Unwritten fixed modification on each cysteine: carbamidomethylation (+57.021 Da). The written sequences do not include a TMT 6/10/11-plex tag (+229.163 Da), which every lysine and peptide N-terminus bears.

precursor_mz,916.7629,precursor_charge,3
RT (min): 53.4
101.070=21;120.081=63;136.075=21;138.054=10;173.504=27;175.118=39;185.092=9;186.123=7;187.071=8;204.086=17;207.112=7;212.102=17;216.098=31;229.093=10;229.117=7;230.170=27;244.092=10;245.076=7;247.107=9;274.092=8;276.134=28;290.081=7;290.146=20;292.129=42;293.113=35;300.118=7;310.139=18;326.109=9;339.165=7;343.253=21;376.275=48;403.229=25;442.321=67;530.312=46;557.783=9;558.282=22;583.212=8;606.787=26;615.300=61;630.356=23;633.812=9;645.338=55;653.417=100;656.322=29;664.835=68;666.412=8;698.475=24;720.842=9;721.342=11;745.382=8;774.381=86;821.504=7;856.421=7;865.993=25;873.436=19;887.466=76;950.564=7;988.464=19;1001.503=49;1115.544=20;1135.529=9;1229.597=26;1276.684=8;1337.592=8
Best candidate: NSVDELNNNVEAVSQTSSSSFQY [fairly high]
Formula: C112[13C]4H179N30[15N]O46
Monoisotopic mass: 2747.2725 Da
Explained intensity: 37%
Cleavages seen: 8 of 22
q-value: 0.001
Organism: Homo sapiens
Precursor neutral mass: 2747.267 Da
Annotation: immonium Q at 101.070; immonium F at 120.081; immonium Y at 136.075; intact tag at 230.170; y2-18 at 292.129; y2-17 at 293.113; y2 at 310.139; b3 at 530.312; b4 at 645.338; b5 at 774.381; b6 at 887.466; b7 at 1001.503; b8 at 1115.544; b9 at 1229.597

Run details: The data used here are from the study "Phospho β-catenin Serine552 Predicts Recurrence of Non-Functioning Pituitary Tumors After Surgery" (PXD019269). Origin (species): Homo sapiens. The sample: material: pituitary tumour tissue; clinical group: non-functioning pituitary tumour; extract: TiO2 phosphopeptide enrichment; tmt channels: non-invasive/non-recurrent (126), invasive (127, 129), recurrent (130); fraction: bRPLC fraction 11. Enzyme: trypsin. Acquisition: HCD on LTQ Orbitrap.